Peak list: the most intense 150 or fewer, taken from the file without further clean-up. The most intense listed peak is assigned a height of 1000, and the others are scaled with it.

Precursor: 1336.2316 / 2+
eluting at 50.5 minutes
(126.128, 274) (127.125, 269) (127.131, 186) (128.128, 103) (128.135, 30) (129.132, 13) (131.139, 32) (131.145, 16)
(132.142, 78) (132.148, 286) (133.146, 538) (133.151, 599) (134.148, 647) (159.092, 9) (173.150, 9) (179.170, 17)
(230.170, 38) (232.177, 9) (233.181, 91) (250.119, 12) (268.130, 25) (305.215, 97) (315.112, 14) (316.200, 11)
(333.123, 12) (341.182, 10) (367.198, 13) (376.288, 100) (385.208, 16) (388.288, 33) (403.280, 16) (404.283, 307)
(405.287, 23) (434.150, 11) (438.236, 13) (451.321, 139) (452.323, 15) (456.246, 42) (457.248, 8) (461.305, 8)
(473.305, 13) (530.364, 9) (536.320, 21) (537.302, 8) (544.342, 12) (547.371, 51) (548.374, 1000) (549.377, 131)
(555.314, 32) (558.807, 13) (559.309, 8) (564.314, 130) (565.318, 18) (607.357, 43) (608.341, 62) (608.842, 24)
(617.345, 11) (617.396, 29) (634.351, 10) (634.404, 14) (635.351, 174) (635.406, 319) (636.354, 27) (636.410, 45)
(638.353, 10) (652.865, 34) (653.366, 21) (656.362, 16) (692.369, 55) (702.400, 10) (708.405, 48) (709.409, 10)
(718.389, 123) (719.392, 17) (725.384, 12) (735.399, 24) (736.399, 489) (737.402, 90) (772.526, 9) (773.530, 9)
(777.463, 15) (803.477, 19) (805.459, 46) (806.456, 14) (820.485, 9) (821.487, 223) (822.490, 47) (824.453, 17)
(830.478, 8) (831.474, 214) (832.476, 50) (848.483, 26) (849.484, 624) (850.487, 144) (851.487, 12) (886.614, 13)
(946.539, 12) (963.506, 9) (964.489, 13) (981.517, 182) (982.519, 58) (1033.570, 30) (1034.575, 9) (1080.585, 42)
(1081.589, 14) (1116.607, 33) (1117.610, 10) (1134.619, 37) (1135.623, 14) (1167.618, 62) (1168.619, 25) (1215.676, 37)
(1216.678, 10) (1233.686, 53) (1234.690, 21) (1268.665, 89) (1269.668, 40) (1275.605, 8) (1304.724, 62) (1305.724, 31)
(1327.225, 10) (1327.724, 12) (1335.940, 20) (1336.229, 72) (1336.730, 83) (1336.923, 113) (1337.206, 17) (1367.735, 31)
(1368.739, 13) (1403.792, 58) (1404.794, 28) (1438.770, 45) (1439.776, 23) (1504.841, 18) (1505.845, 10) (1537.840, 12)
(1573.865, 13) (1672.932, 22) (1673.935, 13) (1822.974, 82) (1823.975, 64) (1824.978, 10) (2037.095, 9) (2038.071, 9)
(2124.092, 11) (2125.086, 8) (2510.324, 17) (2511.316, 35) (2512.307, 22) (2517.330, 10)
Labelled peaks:
* 548.374 = y2
* 134.148 = reporter ion
* 849.484 = b5
* 133.151 = reporter ion
* 133.146 = reporter ion
* 736.399 = b4
* 635.406 = y3
* 404.283 = b1
* 132.148 = reporter ion
* 126.128 = reporter ion
* 127.125 = reporter ion
* 821.487 = y4
* 831.474 = b5-18
* 127.131 = reporter ion
* 981.517 = y5
* 635.351 = b3
* 850.487 = b5 isotope
* 451.321 = y1
* 549.377 = y2 isotope
* 564.314 = b2
* 718.389 = b4-18
* 128.128 = reporter ion
* 376.288 = a1
* 305.215 = whole tag
* 737.402 = b4 isotope
* 1268.665 = y8
* 1336.730 = precursor^2 isotope
* 1822.974 = y14
* 132.142 = reporter ion
* 1336.229 = precursor^2
* 1823.975 = y14 isotope
* 1304.724 = b10
* 1167.618 = y7
* 1403.792 = b11
* 982.519 = y5 isotope
* 1233.686 = b9
* 832.476 = b5-18 isotope
* 708.405 = a4
* 822.490 = y4 isotope
* 1438.770 = y10
* 636.410 = y3 isotope
* 607.357 = a3
* 456.246 = int PSTVA
* 1080.585 = y6
* 1269.668 = y8 isotope
* 1134.619 = b8
* 1215.676 = b9-18
* 1116.607 = b8-18
* 555.314 = int PSTVAV
* 131.139 = reporter ion
* 1367.735 = y9
* 1305.724 = b10 isotope
* 128.135 = reporter ion
* 1033.570 = b7
* 617.396 = y3-18
* 1404.794 = b11 isotope
* 636.354 = b3 isotope
* 1168.619 = y7 isotope
* 405.287 = b1 isotope
* 1439.776 = y10 isotope
* 1672.932 = b14-18
* 536.320 = a2
* 1234.690 = b9 isotope
* 803.477 = y4-18
* 565.318 = b2 isotope
* 1504.841 = b12
* 719.392 = b4-18 isotope
* 385.208 = int PSTV
* 131.145 = reporter ion
* 452.323 = y1 isotope
* 1135.623 = b8 isotope
* 315.112 = int C(cam)AT-18
* 1081.589 = y6 isotope
* 964.489 = y5-17
* 1368.739 = y9 isotope
* 1673.935 = b14-18 isotope
* 1573.865 = b13-18
* 129.132 = reporter ion
* 851.487 = b5 2nd isotope
* 333.123 = int C(cam)AT
* 1537.840 = y11
* 946.539 = b6
* 1327.724 = precursor-18^2 isotope
* 617.345 = b3-18
* 434.150 = int C(cam)WS
* 2124.092 = b17
* 1117.610 = b8-18 isotope
* 1216.678 = b9-18 isotope
* 1505.845 = b12 isotope
* 1824.978 = y14 2nd isotope
* 1327.225 = precursor-18^2
* 709.409 = a4 isotope
* 530.364 = y2-18
* 2037.095 = y16
* 159.092 = immonium W
* 1034.575 = b7 isotope
* 963.506 = y5-18
* 2125.086 = b17 isotope
* 457.248 = int PSTVA isotope
Peptide candidates:
1. (tmtpro)-VC(cam)ATLPSTVAVTSVC(cam)WSPK(tmtpro), probability 0.99
Modifications: a TMTpro tag on the N-terminus, carbamidomethylation on C2, carbamidomethylation on C15 and a TMTpro tag on K19 | Elemental formula: C106[13C]14H197N25[15N]4O34S2 | Calculated monoisotopic mass: 2670.4370 Da | Precursor mass error: +4.3 ppm | Intensity explained: 89% | Bond coverage: 18 of 18 | Observed mass: 2670.449 Da | Order not fixed by the main ion series: none

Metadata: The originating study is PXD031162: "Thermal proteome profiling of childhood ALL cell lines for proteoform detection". The sample is from Homo sapiens. The sample: material: cells; health: childhood B cell precursor acute lymphoblastic leukemia; extract: soluble protein after heat treatment; fraction: 56. The sample was digested using trypsin. Instrument and fragmentation method: Q Exactive HF, HCD.